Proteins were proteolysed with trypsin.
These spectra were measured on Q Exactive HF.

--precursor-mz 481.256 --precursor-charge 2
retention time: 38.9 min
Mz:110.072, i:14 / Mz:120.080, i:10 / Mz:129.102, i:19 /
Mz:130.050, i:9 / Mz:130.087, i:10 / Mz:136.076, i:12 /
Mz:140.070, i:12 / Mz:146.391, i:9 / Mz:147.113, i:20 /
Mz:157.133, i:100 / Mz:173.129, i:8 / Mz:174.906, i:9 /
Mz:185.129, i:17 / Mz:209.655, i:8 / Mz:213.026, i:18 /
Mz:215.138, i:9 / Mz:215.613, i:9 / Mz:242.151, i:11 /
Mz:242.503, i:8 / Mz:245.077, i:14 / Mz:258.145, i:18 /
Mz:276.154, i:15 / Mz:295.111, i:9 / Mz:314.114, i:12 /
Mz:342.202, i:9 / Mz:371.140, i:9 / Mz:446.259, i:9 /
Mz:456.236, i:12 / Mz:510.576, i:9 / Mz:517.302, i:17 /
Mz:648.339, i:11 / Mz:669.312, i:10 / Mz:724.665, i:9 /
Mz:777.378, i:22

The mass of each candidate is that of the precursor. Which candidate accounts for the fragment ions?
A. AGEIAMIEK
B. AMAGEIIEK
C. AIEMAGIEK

It's C: AIEMAGIEK.

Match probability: 99%
Peaks accounted for: 157.13 [a2], 777.38 [y7], 147.11 [y1], 129.10 [y1-H2O], 258.15 [y2-H2O], 517.30 [y5], 185.13 [b2], 276.15 [y2], 242.15 [AGI internal], 648.34 [y6], 130.09 [y1-NH3], 446.26 [y4]